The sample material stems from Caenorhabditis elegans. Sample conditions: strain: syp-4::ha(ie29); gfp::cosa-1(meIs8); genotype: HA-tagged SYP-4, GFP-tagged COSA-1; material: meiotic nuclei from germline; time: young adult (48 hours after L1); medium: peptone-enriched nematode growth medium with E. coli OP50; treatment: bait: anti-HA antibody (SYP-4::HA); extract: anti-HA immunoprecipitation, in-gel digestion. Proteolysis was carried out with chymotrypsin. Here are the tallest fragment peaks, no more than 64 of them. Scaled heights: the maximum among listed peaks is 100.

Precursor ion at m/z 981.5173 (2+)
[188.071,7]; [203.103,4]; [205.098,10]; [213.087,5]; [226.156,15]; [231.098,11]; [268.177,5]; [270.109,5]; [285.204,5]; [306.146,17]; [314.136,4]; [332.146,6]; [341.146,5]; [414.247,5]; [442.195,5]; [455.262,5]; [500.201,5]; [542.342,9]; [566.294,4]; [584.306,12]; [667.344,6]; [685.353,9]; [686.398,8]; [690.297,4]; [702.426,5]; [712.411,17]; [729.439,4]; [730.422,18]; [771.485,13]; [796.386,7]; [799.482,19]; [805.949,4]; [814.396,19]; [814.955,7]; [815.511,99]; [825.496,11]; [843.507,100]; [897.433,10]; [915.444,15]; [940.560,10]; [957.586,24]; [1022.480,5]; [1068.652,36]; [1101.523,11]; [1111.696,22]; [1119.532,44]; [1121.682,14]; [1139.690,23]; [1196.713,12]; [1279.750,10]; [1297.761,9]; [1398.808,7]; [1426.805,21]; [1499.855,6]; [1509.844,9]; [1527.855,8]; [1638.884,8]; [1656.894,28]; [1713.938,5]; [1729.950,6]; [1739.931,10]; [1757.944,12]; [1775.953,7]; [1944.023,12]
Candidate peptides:
1) KREKSTIPKAGTETETW (confidence 99%)
Precursor mass error: -0.9 ppm | Share of listed intensity explained: 77% | Bonds covered: 14 of 16 | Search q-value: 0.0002 | Observed mass: 1961.020 Da | Specificity: one end was not made by the enzyme | Stretches of unproven order: K1-R2, S5-T6
Fragment annotation: 205.098: y1 | 306.146: y2 | 1022.480: y9 | 1119.532: y10 | 285.204: b2 | 414.247: b3 | 542.342: b4 | 730.422: b6 | 843.507: b7 | 940.560: b8 | 1068.652: b9 | 1139.690: b10 | 1196.713: b11 | 1297.761: b12 | 1426.805: b13 | 1527.855: b14 | 1656.894: b15 | 1757.944: b16 | 1101.523: y10-H2O | 268.177: b2-NH3 | 712.411: b6-H2O | 825.496: b7-H2O | 1121.682: b10-H2O | 1279.750: b12-H2O | 1509.844: b14-H2O | 1638.884: b15-H2O | 1739.931: b16-H2O | 702.426: a6 | 815.511: a7 | 1111.696: a10 | 1398.808: a13 | 1499.855: a14 | 1729.950: a16 | 203.103: int. TE-CO | 213.087: int. TE-H2O | 226.156: int. PK | 231.098: int. TE | 314.136: int. TET-H2O | 332.146: int. TET | 455.262: int. PKAGT | 584.306: int. PKAGTE